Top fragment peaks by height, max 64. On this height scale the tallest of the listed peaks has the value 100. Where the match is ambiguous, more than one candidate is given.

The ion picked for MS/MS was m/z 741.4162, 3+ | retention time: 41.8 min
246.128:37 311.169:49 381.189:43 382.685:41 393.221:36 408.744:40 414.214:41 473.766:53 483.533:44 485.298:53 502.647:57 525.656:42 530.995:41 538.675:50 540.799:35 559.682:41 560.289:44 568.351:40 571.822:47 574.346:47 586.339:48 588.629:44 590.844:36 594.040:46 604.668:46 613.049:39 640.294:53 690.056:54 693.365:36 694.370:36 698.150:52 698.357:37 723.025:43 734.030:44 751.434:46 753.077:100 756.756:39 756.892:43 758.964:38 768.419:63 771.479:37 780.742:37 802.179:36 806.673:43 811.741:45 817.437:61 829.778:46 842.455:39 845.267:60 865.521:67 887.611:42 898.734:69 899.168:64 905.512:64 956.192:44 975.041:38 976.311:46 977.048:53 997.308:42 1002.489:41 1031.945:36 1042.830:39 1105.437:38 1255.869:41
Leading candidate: AAQAAFQKVVAGVAAALAHKYH [60%]
Observed mass: 2221.227 Da
Interpreted peaks: y10(2+) 540.799, b6 560.289, b12(2+) 571.822, y6 768.419, y17(2+) 905.512

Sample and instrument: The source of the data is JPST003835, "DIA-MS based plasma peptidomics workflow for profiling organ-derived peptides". The origin of the sample is Mus musculus. Conditions of this sample: material: pancreas; extract: endogenous peptide extract. The samples were not digested with a protease. Note that the instrument was timsTOF HT.